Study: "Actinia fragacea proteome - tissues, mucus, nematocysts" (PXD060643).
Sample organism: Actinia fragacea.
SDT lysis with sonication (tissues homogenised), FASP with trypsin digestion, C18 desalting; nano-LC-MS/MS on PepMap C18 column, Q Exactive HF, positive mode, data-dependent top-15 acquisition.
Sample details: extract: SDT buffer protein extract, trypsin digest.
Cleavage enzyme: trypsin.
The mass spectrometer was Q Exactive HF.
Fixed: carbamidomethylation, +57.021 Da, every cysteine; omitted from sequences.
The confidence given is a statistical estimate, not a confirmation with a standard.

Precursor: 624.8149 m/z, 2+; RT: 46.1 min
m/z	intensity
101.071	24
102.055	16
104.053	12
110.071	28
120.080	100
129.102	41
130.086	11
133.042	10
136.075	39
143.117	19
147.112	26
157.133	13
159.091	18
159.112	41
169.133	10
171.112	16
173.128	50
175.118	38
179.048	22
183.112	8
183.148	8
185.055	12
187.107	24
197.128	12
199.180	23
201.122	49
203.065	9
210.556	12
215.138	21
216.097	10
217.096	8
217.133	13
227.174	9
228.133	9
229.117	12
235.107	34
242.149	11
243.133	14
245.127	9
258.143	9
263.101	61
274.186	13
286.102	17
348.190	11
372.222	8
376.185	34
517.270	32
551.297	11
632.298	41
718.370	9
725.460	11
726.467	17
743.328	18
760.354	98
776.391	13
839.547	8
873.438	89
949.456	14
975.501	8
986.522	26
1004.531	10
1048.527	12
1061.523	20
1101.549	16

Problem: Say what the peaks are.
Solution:
175.118 → y1 +R
274.186 → y2 +V
517.270 → y4 +NE
632.298 → y5 +D
760.354 → y6 +Q
873.438 → y7 +L
986.522 → y8 +I
1101.549 → y9 +D
263.101 → b2 +FD
376.185 → b3 +I
743.328 → y6-NH3
235.107 → a2
348.190 → a3
199.180 → internal-IL-CO
201.122 → internal-DI-CO
227.174 → internal-IL
229.117 → internal-DI
242.149 → internal-LQ
101.071 → immonium Q
102.055 → immonium E
120.080 → immonium F

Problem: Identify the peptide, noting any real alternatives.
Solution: FDILQDNEVR
Estimated probability: 0.99

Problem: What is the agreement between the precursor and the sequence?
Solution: Calc. m/z 624.8146, error +0.5 ppm.

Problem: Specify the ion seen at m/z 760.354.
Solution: The identity of the m/z 760.354 peak is y6: the last 6 residues (QDNEVR), charge 1+.